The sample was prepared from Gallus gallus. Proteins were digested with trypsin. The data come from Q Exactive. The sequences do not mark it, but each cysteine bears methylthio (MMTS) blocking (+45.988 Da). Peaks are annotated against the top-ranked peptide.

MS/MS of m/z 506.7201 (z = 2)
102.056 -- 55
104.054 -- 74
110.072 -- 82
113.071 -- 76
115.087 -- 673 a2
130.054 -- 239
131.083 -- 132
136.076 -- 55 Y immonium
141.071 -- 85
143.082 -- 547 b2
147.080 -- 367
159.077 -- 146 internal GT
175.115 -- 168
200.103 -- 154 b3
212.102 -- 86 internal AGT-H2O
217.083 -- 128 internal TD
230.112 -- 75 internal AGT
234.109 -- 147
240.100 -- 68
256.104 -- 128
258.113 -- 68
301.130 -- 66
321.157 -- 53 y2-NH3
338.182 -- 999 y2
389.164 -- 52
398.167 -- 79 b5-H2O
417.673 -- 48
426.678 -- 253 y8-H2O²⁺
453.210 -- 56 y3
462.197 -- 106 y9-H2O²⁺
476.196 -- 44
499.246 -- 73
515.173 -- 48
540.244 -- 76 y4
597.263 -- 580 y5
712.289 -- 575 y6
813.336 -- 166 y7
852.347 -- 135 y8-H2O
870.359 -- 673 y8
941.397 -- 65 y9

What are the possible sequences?
AAGTDGSDYR
Assignment confidence: 99%

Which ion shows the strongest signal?
m/z 338.182 = y2; the last 2 residues (YR), charge 1+.

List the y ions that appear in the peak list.
y2, y3, y4, y5, y6, y7, y8 and y9.